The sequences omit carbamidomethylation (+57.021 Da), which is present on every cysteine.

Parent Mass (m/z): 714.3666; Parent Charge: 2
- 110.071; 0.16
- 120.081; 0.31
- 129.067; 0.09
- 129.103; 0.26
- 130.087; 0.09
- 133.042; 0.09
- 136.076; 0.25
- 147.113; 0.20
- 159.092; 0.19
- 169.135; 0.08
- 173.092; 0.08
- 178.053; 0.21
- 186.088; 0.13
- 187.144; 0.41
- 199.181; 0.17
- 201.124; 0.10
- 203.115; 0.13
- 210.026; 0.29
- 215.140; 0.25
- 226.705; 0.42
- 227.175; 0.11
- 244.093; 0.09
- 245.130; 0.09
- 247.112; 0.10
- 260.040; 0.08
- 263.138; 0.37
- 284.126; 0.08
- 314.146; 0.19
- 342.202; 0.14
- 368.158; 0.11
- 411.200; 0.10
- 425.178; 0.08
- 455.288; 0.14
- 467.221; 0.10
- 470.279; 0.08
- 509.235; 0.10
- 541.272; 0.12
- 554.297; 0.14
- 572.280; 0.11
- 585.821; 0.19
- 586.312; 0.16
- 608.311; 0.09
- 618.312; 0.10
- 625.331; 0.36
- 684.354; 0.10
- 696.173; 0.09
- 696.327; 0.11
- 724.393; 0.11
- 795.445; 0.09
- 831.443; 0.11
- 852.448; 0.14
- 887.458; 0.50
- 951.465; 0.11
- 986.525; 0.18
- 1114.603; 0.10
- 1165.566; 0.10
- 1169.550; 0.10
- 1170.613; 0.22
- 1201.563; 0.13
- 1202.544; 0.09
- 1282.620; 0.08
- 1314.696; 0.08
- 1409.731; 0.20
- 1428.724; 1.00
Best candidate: AGGQQVTLTTHAPF, 0.99
Chemical formula: C63H98N18O20 | Mass error: -1.3 ppm | Share of listed intensity explained: 24% | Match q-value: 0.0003 | Protein: Transmembrane protein 223 (TMEM223, A0PJW6) | Residues: 128-141 | Organism: Homo sapiens | Neutral mass: 1426.719 Da | Cleavage: one end was not made by the enzyme | Order not shown by the fragments: A1-G2, T7-T9, T10-A12, P13-F14
What each peak is: 263.138 [y2 +PF]; 572.280 [y5 +THA]; 887.458 [y8 +TLT]; 986.525 [y9 +V]; 1114.603 [y10 +Q]; 129.067 [b2 +AG]; 186.088 [b3 +G]; 314.146 [b4 +Q]; 541.272 [b6 +QV]; 245.130 [y2-H2O]; 1282.620 [y12-NH3]; 425.178 [b5-NH3]; 411.200 [internal TTHA]; 110.071 [imm(H)]; 120.081 [imm(F)]

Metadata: The sample analysed here came from Homo sapiens. Experimental condition: material: cell lysate immunoprecipitate; genotype: USP20-Flag overexpression; treatment: anti-Flag (USP20-Flag) pull-down. Proteolysis was carried out with trypsin. The spectra were recorded on Orbitrap Exploris 480. Processing: isotope clusters collapsed and converted to charge 1; other peaks left as measured.